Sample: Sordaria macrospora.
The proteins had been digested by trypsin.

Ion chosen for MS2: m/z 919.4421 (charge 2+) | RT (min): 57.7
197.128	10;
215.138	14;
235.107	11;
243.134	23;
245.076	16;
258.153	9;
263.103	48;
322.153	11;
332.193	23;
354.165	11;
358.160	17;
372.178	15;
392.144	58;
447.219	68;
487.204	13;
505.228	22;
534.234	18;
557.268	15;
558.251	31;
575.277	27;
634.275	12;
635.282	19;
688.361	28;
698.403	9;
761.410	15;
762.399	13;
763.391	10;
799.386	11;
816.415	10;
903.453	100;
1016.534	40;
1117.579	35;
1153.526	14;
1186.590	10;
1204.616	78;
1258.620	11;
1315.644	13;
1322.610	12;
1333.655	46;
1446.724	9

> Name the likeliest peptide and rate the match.
FDELESTISQIQN[Deamidated]GQK
Confidence: 0.99

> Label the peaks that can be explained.
m/z 197.128: int TI-H2O
m/z 215.138: int TI
m/z 235.107: a2
m/z 243.134: int EL
m/z 245.076: int DE
m/z 263.103: b2
m/z 332.193: y3
m/z 354.165: int ELE-H2O
m/z 358.160: int DEL
m/z 372.178: int ELE
m/z 392.144: b3
m/z 447.219: y4
m/z 487.204: int DELE
m/z 505.228: b4
m/z 558.251: y5-NH3
m/z 575.277: y5
m/z 634.275: b5
m/z 688.361: y6
m/z 799.386: y7-NH3
m/z 816.415: y7
m/z 903.453: y8
m/z 1016.534: y9
m/z 1117.579: y10
m/z 1186.590: y11-H2O
m/z 1204.616: y11
m/z 1315.644: y12-H2O
m/z 1333.655: y12
m/z 1446.724: y13

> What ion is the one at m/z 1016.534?
Peak m/z 1016.534 -> y9: the last 9 residues (ISQIQNGQK), charge 1+.

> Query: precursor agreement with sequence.
-2.4 ppm, based on a calculated m/z of 919.4443.